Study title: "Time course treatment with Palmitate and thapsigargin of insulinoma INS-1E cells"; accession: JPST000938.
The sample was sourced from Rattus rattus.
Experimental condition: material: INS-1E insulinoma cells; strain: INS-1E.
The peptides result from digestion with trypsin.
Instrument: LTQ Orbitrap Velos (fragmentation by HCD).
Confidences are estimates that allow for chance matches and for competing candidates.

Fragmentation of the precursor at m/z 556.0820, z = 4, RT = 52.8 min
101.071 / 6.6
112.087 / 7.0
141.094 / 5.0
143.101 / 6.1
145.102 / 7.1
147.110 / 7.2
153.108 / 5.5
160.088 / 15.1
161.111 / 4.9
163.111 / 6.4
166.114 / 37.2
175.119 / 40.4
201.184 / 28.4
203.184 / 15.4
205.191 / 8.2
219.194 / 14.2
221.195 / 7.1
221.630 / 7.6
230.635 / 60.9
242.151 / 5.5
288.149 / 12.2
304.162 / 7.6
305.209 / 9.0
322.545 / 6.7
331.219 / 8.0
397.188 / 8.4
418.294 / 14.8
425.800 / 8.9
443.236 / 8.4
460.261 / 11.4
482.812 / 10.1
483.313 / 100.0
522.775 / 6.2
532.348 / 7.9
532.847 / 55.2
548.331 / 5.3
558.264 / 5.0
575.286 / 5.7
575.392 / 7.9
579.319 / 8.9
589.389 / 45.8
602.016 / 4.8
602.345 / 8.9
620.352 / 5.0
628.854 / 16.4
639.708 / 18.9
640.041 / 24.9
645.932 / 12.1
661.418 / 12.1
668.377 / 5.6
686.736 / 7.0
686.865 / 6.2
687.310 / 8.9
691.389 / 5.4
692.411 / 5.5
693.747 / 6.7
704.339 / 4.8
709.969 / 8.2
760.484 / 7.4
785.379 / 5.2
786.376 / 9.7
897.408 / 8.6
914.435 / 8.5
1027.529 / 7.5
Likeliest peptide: [iTRAQ8plex]-LK[iTRAQ8plex]DVLLQVEDERR
Posterior probability: 0.99
Runners-up: none
Modified residues: an iTRAQ 8-plex tag on the N-terminus and an iTRAQ 8-plex tag on K2 | Precursor error: -2.8 ppm | Explained intensity: 67% | Backbone bonds with an ion: 12 of 12 | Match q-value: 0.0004 | Neutral mass: 2220.299 Da | Order taken from the database: none
Assignments: {"y1": 175.119, "y2": 331.219, "y2++": 166.114, "y3": 460.261, "y3++": 230.635, "y4": 575.286, "y4++": 288.149, "y5": 704.339, "y8++": 522.775, "y9++": 579.319, "y10++": 628.854, "y12+++": 602.016, "b1": 418.294, "b2++": 425.800, "b3++": 483.313, "b4++": 532.847, "b5++": 589.389, "b6++": 645.932, "b7++": 709.969, "y3-NH3": 443.236, "y3-H2O++": 221.630, "y4-NH3": 558.264, "y5-NH3": 687.310, "y6-H2O": 785.379, "y6-NH3": 786.376, "y7-NH3": 914.435, "y8-NH3": 1027.529, "y10-NH3++": 620.352, "internal-LQ": 242.151, "internal-K[iTRAQ8plex]D": 548.331, "internal-K[iTRAQ8plex]DVL": 760.484, "immonium Q": 101.071, "immonium R-NH3": 112.087, "intact tag": 305.209, "y12+++ isotope": 602.345}